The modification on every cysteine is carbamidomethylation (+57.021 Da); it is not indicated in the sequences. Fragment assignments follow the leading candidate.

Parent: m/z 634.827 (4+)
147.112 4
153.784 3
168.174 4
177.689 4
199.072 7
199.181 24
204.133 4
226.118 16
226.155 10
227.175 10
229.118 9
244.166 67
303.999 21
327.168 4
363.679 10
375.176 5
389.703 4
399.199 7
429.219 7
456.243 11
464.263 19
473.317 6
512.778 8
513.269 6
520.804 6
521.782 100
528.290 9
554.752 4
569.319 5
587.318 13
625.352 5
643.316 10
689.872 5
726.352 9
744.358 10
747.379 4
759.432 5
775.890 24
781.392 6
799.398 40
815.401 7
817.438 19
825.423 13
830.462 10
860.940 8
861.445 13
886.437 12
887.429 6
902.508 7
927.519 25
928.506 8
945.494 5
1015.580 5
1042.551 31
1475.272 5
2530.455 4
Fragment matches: 147.112: y1 +K | 204.133: y2 +G | 473.317: y4 +RL | 902.508: y8 | 1015.580: y9 +I | 689.872: y12²⁺ +TFD | 747.379: y13²⁺ +D | 775.890: y14²⁺ +G | 825.423: y15²⁺ +V | 860.940: y16²⁺ +A | 429.219: b5 | 528.290: b6 +V | 643.316: b7 +D | 744.358: b8 +T | 815.401: b9 +A | 886.437: b10 +A | 726.352: b8-H2O | 363.679: b8-H2O²⁺ | 399.199: b9-H2O²⁺ | 861.445: y16²⁺+i
Best candidate: RGTGGVDTAAVGDTFDISNLDRLGK picked at isotope +1 (confident, 99%)
Monoisotopic mass: 2534.2725 Da
Measured neutral mass: 2535.279 Da (M+1 peak)

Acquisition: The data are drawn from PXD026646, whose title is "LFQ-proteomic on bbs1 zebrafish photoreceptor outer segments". Taxon: Danio rerio. Recorded for this sample: material: photoreceptor outer segments (retina); genotype: bbs1 knockout; time: adult, 5 months; extract: sucrose gradient enriched outer segments. Proteolytic enzyme: trypsin. The mass spectrometer used was Q Exactive HF, with HCD as the fragmentation method.